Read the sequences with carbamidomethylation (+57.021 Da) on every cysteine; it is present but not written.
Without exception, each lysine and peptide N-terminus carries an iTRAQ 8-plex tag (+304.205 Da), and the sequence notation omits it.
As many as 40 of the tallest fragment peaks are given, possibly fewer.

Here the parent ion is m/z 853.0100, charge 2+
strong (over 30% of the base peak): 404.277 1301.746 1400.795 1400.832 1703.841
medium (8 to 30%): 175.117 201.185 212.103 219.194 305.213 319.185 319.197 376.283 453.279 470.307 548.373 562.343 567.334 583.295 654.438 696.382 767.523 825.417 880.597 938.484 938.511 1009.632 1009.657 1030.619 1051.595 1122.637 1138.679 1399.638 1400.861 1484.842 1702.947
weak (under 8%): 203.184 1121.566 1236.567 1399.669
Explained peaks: 175.117 = y1, 470.307 = y4, 654.438 = y6, 767.523 = y7, 880.597 = y8, 1009.632 = y9, 1138.679 = y10, 1301.746 = y11, 404.277 = b1, 567.334 = b2, 696.382 = b3, 825.417 = b4, 938.511 = b5, 1051.595 = b6, 1122.637 = b7, 453.279 = y4-NH3, 376.283 = a1, 305.213 = tag ion
Proposed sequence: VYEELLAIPVVR - 0.99
Modified residues: only the fixed ones | Chemical formula: C73[13C]7H133N18[15N]O21 | Monoisotopic mass: 1704.0129 Da | Error: -4.3 ppm | Cleavages seen: 9 of 11 | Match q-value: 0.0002 | Protein: Bifunctional glutamate/proline--tRNA ligase (Eprs1, Q8CGC7) | Protein's organism: Mus musculus | Observed mass: 1704.005 Da

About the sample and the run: Species of origin: Mus musculus. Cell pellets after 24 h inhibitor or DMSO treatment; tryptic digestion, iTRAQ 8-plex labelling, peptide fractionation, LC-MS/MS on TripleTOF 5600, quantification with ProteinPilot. Experimental condition: material: cultured fibroblast cells; time: 24 h treatment; medium: DMEM with 10% fetal bovine serum; mixed in run: normal NIH-3T3 and Ras-transformed NIH-3T3 cells treated with vehicle (DMSO), geldanamycin, PU-H71 or pochoxime A. Peptides were produced with trypsin as the protease. Tandem mass spectra were obtained on TripleTOF 5600.